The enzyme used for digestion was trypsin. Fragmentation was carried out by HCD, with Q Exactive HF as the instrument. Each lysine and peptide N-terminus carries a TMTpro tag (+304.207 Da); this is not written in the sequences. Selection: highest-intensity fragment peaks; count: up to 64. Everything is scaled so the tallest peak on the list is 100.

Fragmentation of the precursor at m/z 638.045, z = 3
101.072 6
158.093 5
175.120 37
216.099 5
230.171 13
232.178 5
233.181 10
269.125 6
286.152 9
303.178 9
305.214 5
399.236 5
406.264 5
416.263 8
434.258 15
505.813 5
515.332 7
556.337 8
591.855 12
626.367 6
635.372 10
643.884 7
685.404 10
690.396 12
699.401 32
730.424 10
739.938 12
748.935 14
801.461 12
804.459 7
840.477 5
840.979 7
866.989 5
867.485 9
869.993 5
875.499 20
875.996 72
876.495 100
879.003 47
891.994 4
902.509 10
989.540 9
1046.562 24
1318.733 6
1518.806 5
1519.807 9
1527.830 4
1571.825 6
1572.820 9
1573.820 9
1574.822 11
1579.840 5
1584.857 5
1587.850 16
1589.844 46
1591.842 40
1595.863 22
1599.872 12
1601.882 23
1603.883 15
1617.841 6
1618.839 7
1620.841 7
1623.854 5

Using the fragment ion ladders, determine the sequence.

The precursor is at m/z 638.045, its charge is 3+, and its neutral mass is 1911.113 Da.

Reading the y ions from the C-terminus, with water plus a proton (19.018) as the start:
y1 175.120: +156.102 = R
y2 303.178: +128.058 = Q
y3 416.263: +113.085 = L/I
y4 515.332: +99.069 = V
y6 730.424: +215.092 = perhaps N + T, or Q + S (order unknown)
y7 801.461: +71.037 = A
y8 902.509: +101.048 = T
y9 989.540: +87.031 = S
y10 1046.562: +57.022 = G
From the final y ion to the full peptide (MH+): 865.56 = perhaps E + K(+304.21), after taking off the terminal +304.21 (order unknown)

Reading, N- to C-terminus: (865.56 Da)GSTA(215.092 Da)VLQR (unresolved stretches are given as masses). L stands for leucine or isoleucine, which have the same mass.

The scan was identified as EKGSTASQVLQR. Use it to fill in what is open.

865.56 = [TMTpro]-EK[TMTpro] (calculated 865.552)
215.092 = SQ (calculated 215.091)
The peptide's calculated mass is 1911.103 Da.

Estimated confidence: confident
Interpreted peaks:
| m/z | ion |
|---|---|
| 175.120 | y1 |
| 303.178 | y2 |
| 416.263 | y3 |
| 515.332 | y4 |
| 730.424 | y6 |
| 801.461 | y7 |
| 902.509 | y8 |
| 989.540 | y9 |
| 1046.562 | y10 |
| 739.938 | y11^2+ |
| 434.258 | b1 |
| 505.813 | b4^2+ |
| 556.337 | b5^2+ |
| 591.855 | b6^2+ |
| 635.372 | b7^2+ |
| 699.401 | b8^2+ |
| 748.935 | b9^2+ |
| 158.093 | y1-17 |
| 286.152 | y2-17 |
| 399.236 | y3-17 |
| 626.367 | y5-17 |
| 690.396 | b8-18^2+ |
| 406.264 | a1 |
| 101.072 | Imm-Q |
| 305.214 | whole tag |